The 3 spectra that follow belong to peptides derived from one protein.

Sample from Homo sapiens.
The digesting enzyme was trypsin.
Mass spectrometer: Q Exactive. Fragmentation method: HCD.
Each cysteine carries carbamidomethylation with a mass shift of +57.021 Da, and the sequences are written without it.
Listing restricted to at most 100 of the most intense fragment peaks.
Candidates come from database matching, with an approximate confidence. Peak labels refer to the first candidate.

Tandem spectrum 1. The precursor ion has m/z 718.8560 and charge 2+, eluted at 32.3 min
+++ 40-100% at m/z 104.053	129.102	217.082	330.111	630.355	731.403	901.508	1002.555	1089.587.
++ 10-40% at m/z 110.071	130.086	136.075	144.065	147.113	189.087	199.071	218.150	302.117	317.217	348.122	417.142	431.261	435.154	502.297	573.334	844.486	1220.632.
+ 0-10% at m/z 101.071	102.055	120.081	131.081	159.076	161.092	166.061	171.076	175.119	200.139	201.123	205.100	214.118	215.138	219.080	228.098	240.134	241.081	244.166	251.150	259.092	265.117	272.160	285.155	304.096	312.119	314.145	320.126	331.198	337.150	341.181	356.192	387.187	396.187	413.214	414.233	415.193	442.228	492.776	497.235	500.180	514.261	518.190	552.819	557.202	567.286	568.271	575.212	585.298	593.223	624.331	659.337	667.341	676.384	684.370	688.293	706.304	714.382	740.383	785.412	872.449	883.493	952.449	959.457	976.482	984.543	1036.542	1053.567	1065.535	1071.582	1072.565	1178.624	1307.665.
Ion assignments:
y1 +K 147.11
y2 +A 218.15
y3 +V 317.22
y4 +N 431.26
y5 +A 502.30
y6 +A 573.33
y7 +G 630.36
y8 +T 731.40
y9 +L 844.49
y10 +G 901.51
y11 +T 1002.56
y12 +S 1089.59
y13 +M 1220.63
b2 +DT 217.08
b3 +M 348.12
b4 +S 435.15
b6 +TG 593.22
b7 +L 706.30
y1-H2O 129.10
y1-NH3 130.09
y2-H2O 200.14
y2-NH3 201.12
y4-NH3 414.23
y8-NH3 714.38
y10-H2O 883.49
y11-H2O 984.54
y11-H2O++ 492.78
y12-H2O 1071.58
y12-NH3 1072.57
b2-H2O 199.07
b3-H2O 330.11
b4-H2O 417.14
b5-H2O 518.19
b6-H2O 575.21
b7-H2O 688.29
a2 189.09
a3 320.13
int TG-CO 131.08
int TG 159.08
int NV 214.12
int LT 215.14
int MS 219.08
int TGL 272.16
int ANV 285.16
int GAAN 314.15
int AANV 356.19
immonium M 104.05
Putative peptide: DTMSTGLTGAANVAK (high, 99%)

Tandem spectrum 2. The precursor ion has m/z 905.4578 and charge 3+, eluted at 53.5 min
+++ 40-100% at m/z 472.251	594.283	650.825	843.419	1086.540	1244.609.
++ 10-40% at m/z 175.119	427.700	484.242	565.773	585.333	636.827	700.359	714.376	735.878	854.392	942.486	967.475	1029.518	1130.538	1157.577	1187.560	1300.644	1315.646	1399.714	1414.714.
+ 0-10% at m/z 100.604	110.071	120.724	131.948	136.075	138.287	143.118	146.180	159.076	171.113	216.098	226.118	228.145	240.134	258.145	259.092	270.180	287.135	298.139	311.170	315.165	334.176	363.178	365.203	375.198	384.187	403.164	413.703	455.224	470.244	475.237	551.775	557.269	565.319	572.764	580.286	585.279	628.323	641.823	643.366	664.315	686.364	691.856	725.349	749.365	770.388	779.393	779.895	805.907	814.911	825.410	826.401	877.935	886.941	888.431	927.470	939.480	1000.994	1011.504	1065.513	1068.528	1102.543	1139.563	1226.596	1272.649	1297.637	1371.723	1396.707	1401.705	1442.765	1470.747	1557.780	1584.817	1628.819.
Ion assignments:
y1 +R 175.12
y3 +AE 375.20
y4 +P 472.25
y5 +L 585.33
y6 +E 714.38
y7 +E 843.42
y8 +V 942.49
y9 +S 1029.52
y10 +G 1086.54
y11 +A 1157.58
y12 +S 1244.61
y13 +A 1315.65
y14 +V 1414.71
y16 +GI 1584.82
b2 +AR 228.15
b3 +H 365.20
b5 +SL 565.32
b6 +C 725.35
b6++ 363.18
b7 +E 854.39
b7++ 427.70
b8 +L 967.48
b8++ 484.24
b9 +Y 1130.54
b9++ 565.77
b10 +G 1187.56
b10++ 594.28
b11 +I 1300.64
b11++ 650.83
b12 +V 1399.71
b12++ 700.36
b13 +A 1470.75
b13++ 735.88
b14 +S 1557.78
b14++ 779.39
b15 +A 1628.82
b15++ 814.91
b17++ +GS 886.94
b19++ +VE 1000.99
b20++ +E 1065.51
y2-NH3 287.14
y4-NH3 455.22
y7-H2O 825.41
y7-NH3++ 413.70
y9-H2O 1011.50
y10-H2O 1068.53
y11-H2O 1139.56
y12-H2O 1226.60
y13-H2O 1297.64
y14-H2O 1396.71
b8-H2O++ 475.24
b10-H2O++ 585.28
b11-H2O++ 641.82
b14-H2O++ 770.39
b15-H2O++ 805.91
b17-H2O++ 877.94
b18-H2O++ 927.47
a7 826.40
a8 939.48
a9 1102.54
a11 1272.65
a12 1371.72
int GI-CO 143.12
int AS 159.08
int GI 171.11
int SAG 216.10
int VAS-H2O 240.13
int VAS 258.15
int EE 259.09
int GIV 270.18
int PAE 298.14
int AGSV 315.17
int LYG 334.18
int LCE 403.16
immonium H 110.07
immonium Y 136.08
b14++ isotope 779.90
Putative peptide: ARHSLCELYGIVASAGSVEELPAER (high, 99%)

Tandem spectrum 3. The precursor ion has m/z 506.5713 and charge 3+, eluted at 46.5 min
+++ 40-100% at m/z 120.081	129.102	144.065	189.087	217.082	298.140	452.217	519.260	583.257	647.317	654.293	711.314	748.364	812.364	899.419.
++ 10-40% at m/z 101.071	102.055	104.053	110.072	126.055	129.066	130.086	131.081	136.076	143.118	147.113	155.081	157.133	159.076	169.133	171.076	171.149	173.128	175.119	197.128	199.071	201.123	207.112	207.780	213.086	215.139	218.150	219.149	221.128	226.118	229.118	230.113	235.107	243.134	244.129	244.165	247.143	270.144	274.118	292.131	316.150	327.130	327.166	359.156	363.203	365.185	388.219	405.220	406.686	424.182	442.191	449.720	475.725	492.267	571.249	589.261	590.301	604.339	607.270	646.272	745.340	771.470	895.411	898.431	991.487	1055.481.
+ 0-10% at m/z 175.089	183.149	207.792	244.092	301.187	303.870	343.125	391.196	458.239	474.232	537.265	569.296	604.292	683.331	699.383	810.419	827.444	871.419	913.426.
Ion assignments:
y1 +K 147.11
y2 +A 218.15
y3 +M[+15.9949] 365.19
y4 +S 452.22
y5 +M 583.26
y5++ 292.13
y6 +A 654.29
y7 +G 711.31
y8 +T 812.36
y8++ 406.69
y11 +SGV 1055.48
b2 +DT 217.08
b3 +V 316.15
b6 +FSG 607.27
y1-H2O 129.10
y1-NH3 130.09
y2-NH3 201.12
y3-CH4SO 301.19
y4-CH4SO 388.22
y5-CH4SO 519.26
y7-CH4SO 647.32
y8-CH4SO 748.36
y10-H2O++ 475.73
y11-CH4SO 991.49
b2-H2O 199.07
b3-H2O 298.14
b6-H2O 589.26
a2 189.09
int GA-CO 101.07
int GA 129.07
int TG-CO 131.08
int TG 159.08
int FS-CO 207.11
int VF-CO 219.15
int SGV-H2O 226.12
int TGA 230.11
int FS 235.11
int SGV 244.13
int VF 247.14
int VFSG 391.20
immonium M 104.05
immonium F 120.08
Putative peptide: DTVFSGVTGAMSM[+15.9949]AK (high, 99%)

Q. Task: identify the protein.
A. Perilipin-4 (PLIN4, Q96Q06).

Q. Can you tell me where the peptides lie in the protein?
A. DTMSTGLTGAANVAK (401-415), DTVFSGVTGAMSMAK (995-1009), ARHSLCELYGIVASAGSVEELPAER (1305-1329).

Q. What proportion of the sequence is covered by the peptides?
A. 55 of 1371 residues; coverage 4%.